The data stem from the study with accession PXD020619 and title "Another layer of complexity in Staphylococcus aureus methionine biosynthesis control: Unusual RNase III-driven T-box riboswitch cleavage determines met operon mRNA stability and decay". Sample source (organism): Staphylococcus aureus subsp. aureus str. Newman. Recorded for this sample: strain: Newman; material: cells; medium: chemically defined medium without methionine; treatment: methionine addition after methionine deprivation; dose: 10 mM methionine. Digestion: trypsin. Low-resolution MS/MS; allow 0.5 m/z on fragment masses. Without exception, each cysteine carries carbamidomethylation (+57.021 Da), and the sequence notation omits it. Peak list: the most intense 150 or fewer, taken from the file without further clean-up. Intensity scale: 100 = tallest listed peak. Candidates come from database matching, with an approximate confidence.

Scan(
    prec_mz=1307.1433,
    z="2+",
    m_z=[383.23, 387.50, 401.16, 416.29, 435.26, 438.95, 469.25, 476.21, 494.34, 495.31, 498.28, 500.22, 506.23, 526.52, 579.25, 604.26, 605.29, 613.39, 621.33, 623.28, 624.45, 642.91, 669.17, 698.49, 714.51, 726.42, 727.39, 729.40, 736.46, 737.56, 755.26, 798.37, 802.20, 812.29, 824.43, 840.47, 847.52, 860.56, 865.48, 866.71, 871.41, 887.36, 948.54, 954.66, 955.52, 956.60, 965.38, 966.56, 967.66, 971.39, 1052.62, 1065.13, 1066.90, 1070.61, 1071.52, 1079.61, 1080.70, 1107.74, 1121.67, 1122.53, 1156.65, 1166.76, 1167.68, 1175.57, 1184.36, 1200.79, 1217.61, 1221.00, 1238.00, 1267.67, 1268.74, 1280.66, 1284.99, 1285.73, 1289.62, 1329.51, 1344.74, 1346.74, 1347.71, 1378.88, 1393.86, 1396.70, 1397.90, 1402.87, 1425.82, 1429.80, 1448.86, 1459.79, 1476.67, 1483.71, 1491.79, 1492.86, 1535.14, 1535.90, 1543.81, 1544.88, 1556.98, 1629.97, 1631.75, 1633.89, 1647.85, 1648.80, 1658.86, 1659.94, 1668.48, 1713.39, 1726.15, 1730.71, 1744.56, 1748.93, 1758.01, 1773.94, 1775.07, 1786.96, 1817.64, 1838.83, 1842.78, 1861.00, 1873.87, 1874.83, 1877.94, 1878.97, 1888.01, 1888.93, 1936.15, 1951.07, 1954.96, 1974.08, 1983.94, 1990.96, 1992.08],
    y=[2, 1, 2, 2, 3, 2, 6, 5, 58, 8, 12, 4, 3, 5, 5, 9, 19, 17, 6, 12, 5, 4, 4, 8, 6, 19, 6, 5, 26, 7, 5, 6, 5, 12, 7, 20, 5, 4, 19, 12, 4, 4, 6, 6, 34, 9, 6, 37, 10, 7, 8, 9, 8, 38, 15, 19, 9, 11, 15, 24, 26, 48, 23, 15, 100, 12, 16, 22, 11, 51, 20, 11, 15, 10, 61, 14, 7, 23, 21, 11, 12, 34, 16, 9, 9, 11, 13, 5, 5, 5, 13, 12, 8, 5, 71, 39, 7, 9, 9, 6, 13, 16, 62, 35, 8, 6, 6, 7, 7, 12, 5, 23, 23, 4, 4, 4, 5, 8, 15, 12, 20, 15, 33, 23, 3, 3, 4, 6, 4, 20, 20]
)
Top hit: FVK(+8.01)DDLNDDFETSLTELEPLEK(+8.01) - 99%
Modified residues: a heavy SILAC label on K3 and a heavy SILAC label on K22 | Precursor error: +0.2 ppm | Taxon: Staphylococcus aureus | Precursor neutral mass: 2612.272 Da
Matched peaks: b3 at 383.23, y4-H2O at 476.21, y4 at 494.34, y4 isotope at 495.31, b4 at 498.28, y5-H2O at 605.29, b5 at 613.39, y5 at 623.28, y5 isotope at 624.45, a6 at 698.49, b6 at 726.42, b6 isotope at 727.39, y6 at 736.46, y6 isotope at 737.56, b7 at 840.47, y7-H2O at 847.52, y7 at 865.48, y8-H2O at 948.54, b8 at 955.52, b8 isotope at 956.60, y8 at 966.56, y8 isotope at 967.66, b9-H2O at 1052.62, b9 at 1070.61, b9 isotope at 1071.52, y9 at 1079.61, y9 isotope at 1080.70, y10 at 1166.76, y10 isotope at 1167.68, y20^2 at 1184.36, b10 at 1217.61, y11 at 1267.67, y11 isotope at 1268.74, b11-NH3 at 1329.51, b11 at 1346.74, b11 isotope at 1347.71, y12 at 1396.70, b12-H2O at 1429.80, y13 at 1543.81, y13 isotope at 1544.88, b14 at 1647.85, b14 isotope at 1648.80, y14 at 1658.86, y14 isotope at 1659.94, b15-H2O at 1730.71, b15 at 1748.93, y15 at 1773.94, y15 isotope at 1775.07, b16-NH3 at 1861.00, b16 at 1877.94, b16 isotope at 1878.97, y16 at 1888.01, y16 isotope at 1888.93, b17-NH3 at 1974.08, y17-NH3 at 1983.94, b17 at 1990.96, b17 isotope at 1992.08